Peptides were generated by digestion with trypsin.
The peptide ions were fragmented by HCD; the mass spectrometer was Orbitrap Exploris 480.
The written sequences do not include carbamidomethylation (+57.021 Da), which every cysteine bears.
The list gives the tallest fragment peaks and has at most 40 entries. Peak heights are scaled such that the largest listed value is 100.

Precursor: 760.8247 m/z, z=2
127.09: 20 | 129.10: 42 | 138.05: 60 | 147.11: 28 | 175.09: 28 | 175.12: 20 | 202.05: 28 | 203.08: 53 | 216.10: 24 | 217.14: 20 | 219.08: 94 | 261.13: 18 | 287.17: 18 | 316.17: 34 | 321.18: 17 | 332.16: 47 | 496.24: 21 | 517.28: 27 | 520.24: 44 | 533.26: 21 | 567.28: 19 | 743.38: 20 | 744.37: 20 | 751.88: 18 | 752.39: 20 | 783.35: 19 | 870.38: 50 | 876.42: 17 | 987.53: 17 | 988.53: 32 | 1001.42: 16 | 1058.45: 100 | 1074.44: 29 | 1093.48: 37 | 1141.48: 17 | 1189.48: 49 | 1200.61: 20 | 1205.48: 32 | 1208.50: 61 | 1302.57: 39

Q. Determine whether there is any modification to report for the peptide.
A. Reportable modification: yes; oxidation on M2.

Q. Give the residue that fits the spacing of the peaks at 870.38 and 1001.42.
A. Subtraction gives 131.04, which matches the residue mass of methionine (M) (131.04).

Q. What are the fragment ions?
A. y1 = 147.11, y4 = 496.24, y5 = 567.28, y7 = 783.35, y8 = 870.38, y9 = 1001.42, y10 = 1058.45, y11 = 1189.48, y12 = 1302.57, b2 = 219.08, b3 = 332.16, y1-H2O = 129.10

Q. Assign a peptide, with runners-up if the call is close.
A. {"AM(ox)IMGMSSEAGYEK": "firm"}